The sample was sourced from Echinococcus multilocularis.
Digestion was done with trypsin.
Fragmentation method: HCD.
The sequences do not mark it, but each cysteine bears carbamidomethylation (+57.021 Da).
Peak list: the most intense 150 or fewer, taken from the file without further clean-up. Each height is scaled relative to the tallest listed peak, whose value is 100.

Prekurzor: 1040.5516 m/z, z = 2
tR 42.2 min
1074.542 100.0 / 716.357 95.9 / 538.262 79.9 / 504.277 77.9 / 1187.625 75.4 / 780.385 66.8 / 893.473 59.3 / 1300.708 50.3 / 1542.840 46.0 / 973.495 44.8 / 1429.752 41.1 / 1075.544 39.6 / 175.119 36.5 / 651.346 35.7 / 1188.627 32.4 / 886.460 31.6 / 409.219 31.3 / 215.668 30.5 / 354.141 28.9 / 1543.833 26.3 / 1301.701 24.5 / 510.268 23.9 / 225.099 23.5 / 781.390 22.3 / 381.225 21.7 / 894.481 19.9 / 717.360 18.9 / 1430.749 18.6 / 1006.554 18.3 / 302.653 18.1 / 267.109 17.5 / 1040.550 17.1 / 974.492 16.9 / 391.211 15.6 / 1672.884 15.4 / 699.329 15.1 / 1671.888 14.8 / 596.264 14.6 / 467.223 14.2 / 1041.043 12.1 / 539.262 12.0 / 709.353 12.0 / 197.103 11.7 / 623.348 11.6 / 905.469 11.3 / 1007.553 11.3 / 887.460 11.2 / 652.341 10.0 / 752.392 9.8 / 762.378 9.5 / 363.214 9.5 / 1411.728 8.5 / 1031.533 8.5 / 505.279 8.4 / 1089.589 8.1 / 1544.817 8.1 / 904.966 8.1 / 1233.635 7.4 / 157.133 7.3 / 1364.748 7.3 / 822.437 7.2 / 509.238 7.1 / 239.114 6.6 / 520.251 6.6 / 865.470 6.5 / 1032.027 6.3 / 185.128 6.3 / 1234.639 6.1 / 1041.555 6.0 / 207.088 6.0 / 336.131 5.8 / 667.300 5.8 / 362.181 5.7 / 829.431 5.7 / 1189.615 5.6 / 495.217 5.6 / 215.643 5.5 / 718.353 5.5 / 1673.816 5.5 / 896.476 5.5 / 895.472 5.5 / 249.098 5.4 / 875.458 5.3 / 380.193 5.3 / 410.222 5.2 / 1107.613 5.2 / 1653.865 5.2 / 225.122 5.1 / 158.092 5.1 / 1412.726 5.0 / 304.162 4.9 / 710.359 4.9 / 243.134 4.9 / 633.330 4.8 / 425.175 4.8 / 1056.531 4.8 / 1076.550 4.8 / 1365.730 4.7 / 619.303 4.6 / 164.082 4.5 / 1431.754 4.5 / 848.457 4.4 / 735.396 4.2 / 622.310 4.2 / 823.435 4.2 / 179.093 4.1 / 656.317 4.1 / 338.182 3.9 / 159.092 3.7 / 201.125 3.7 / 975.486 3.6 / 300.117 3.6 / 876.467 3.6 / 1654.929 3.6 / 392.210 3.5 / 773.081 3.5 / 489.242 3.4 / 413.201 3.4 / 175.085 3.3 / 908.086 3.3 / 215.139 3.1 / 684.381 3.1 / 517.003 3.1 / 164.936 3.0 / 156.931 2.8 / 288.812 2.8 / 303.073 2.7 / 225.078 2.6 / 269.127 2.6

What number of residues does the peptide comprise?
It contains 19 residues.

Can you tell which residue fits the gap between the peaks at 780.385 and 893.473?
Difference 113.088, in line with leucine or isoleucine (L/I) (residue mass 113.084).

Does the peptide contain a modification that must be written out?
No, none.

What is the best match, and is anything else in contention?
ALSHELELLTSGIPDSLER, confident

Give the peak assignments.
y10 (1074.542) | y6 (716.357) | b5 (538.262) | y4 (504.277) | y11 (1187.625) | b7 (780.385) | b8 (893.473) | y12 (1300.708) | y14 (1542.840) | y9 (973.495) | y13 (1429.752) | y10 13C (1075.544) | y1 (175.119) | b6 (651.346) | y11 13C (1188.627) | y8 (886.460) | b4 (409.219) | SHE internal (354.141) | y14 13C (1543.833) | y12 13C (1301.701) | a5 (510.268) | SH internal (225.099) | b7 13C (781.390) | a4 (381.225) | b8 13C (894.481) | y6 13C (717.360) | y13 13C (1430.749) | b9 (1006.554) | HE internal (267.109) | prec^2 (1040.550) | y9 13C (974.492) | b4-H2O (391.211) | y15 13C (1672.884) | y6-NH3 (699.329) | y15 (1671.888) | LSHE internal (467.223) | prec^2 13C (1041.043) | b5 13C (539.262) | SH-CO internal (197.103) | a6 (623.348) | y16^2 13C (905.469) | b9 13C (1007.553) | y8 13C (887.460) | a7 (752.392) | b7-H2O (762.378) | y4 13C (505.279) | b10-H2O (1089.589) | y16^2 (904.966) | a2 (157.133) | b13 (1364.748) | HELE internal (509.238) | HE-CO internal (239.114) | b5-H2O (520.251) | b2 (185.128) | SH-H2O internal (207.088) | SHE-H2O internal (336.131) | HEL-H2O internal (362.181) | HE-H2O internal (249.098) | b8-H2O (875.458) | HEL internal (380.193) | b4 13C (410.222) | b10 (1107.613) | y15-H2O (1653.865) | EL-H2O internal (225.122) | y1-NH3 (158.092) | y2 (304.162) | EL internal (243.134) | b6-H2O (633.330) | y10-H2O (1056.531) | y10 13C2 (1076.550) | y5 (619.303) | y13 13C2 (1431.754) | LSH internal (338.182) | LS internal (201.125) | PDS internal (300.117) | b8-H2O 13C (876.467) | b4-H2O 13C (392.210) | IPDS internal (413.201) | LT internal (215.139)

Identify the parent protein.
UTP--glucose-1-phosphate uridylyltransferase (EmuJ_000843500, A0A068Y7S5), residues 15 to 33.

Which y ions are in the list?
y1, y2, y4, y5, y6, y8, y9, y10, y11, y12, y13, y14, y15 and y16.